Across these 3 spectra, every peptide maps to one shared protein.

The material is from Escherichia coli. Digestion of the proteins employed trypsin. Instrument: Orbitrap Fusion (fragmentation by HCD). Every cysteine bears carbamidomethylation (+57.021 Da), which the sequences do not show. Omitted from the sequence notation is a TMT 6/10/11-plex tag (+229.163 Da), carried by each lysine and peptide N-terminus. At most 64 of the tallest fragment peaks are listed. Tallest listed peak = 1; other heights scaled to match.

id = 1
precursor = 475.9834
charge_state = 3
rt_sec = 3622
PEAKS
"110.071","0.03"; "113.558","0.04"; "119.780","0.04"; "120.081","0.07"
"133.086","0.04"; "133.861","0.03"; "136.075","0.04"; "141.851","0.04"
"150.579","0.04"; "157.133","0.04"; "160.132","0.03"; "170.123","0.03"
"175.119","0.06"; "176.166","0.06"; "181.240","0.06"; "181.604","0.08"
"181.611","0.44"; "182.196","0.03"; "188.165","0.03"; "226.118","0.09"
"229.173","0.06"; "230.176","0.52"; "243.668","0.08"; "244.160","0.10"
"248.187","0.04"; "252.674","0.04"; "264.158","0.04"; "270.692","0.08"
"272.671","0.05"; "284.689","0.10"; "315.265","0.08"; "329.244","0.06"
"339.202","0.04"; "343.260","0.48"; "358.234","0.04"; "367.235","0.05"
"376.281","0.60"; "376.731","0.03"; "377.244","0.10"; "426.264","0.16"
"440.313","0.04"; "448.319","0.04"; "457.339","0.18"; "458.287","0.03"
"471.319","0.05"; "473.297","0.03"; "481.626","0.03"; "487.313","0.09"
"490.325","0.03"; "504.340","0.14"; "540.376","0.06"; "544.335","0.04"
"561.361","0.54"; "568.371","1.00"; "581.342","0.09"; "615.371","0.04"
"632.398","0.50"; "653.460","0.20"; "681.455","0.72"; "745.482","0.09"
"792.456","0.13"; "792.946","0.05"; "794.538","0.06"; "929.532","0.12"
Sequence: LPQLLAGQK
Conf.: 0.99
Marked peaks: 244.160 -> y2-NH3^2 | 252.674 -> y2^2 | 272.671 -> y3-NH3^2 | 315.265 -> a1 | 343.260 -> b1 | 376.281 -> y1 | 440.313 -> b2 | 487.313 -> y2-NH3 | 504.340 -> y2 | 540.376 -> a3 | 544.335 -> y3-NH3 | 561.361 -> y3 | 568.371 -> b3 | 615.371 -> y4-NH3 | 632.398 -> y4 | 653.460 -> a4 | 681.455 -> b4 | 745.482 -> y5 | 794.538 -> b5

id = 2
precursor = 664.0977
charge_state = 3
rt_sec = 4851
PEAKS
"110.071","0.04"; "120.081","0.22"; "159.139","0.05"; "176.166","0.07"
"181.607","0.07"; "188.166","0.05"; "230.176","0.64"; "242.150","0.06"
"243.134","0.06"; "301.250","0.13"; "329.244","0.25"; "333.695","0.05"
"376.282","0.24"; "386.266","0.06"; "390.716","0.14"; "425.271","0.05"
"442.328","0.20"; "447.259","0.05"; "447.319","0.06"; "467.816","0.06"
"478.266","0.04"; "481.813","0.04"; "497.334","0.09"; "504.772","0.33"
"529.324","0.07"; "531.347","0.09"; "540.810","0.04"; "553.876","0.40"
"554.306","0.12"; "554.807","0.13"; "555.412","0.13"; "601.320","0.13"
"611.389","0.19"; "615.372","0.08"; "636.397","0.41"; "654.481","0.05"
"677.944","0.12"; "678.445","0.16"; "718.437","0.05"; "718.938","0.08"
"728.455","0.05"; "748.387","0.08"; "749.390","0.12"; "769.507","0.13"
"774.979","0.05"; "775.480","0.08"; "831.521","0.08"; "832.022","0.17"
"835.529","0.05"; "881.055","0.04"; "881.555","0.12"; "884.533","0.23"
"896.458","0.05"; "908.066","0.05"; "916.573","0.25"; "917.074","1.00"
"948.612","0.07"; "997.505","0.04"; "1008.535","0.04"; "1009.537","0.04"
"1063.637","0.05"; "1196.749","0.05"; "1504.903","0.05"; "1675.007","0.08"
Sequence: VLIVDDIKPYK
Conf.: 0.99
Marked peaks: 301.250 -> a1 | 329.244 -> b1 | 376.282 -> y1 | 442.328 -> b2 | 497.334 -> y4^2 | 553.876 -> y5^2 | 555.412 -> b3 | 611.389 -> y6^2 | 636.397 -> y3 | 654.481 -> b4 | 677.944 -> b8^2 | 678.445 -> b8^2 13C | 718.437 -> y8^2 | 718.938 -> y8^2 13C | 769.507 -> b5 | 774.979 -> y9^2 | 775.480 -> y9^2 13C | 831.521 -> y10^2 | 884.533 -> b6

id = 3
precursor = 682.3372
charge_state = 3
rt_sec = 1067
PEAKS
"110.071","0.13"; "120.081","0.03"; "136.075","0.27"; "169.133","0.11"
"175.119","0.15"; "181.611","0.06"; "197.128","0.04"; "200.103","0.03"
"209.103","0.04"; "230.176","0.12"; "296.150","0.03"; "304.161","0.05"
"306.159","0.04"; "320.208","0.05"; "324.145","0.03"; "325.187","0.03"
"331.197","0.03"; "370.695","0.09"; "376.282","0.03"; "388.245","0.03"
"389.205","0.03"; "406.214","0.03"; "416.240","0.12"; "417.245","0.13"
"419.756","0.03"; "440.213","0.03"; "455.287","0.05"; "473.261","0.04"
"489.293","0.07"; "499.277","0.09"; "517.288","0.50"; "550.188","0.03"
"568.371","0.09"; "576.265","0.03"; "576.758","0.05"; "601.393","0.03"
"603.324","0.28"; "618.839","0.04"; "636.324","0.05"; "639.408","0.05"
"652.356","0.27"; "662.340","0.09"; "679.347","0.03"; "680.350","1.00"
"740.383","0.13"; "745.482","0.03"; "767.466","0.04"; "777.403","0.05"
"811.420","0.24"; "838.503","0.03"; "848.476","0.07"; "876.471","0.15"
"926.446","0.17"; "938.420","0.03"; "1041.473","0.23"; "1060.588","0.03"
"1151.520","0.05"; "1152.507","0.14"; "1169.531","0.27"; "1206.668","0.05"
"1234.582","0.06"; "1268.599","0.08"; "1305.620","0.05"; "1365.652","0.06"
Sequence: GETYPVQDDAHWLER
Conf.: 0.99
Marked peaks: 110.071 -> immonium H | 136.075 -> immonium Y | 169.133 -> internal PV-CO | 175.119 -> y1 | 197.128 -> internal PV | 209.103 -> internal AH | 296.150 -> internal HW-CO | 304.161 -> y2 | 324.145 -> internal HW | 325.187 -> internal PVQ | 370.695 -> y5^2 | 406.214 -> y6^2 | 417.245 -> y3 | 440.213 -> internal PVQD | 576.265 -> y9-H2O^2 | 576.758 -> y9-NH3^2 | 603.324 -> y4 | 662.340 -> b4-H2O | 680.350 -> b4 | 740.383 -> y5 | 777.403 -> b5 | 811.420 -> y6 | 848.476 -> a6 | 876.471 -> b6 | 926.446 -> y7 | 1041.473 -> y8 | 1151.520 -> y9-H2O | 1152.507 -> y9-NH3 | 1169.531 -> y9 | 1234.582 -> b9 | 1268.599 -> y10 | 1305.620 -> b10 | 1365.652 -> y11

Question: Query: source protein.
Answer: Altronate oxidoreductase (uxaB, P0A6L8).

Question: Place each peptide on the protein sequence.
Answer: VLIVDDIKPYK (268-278), LPQLLAGQK (372-380), GETYPVQDDAHWLER (406-420).

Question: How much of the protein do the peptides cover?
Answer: 7% (35 of 483 residues).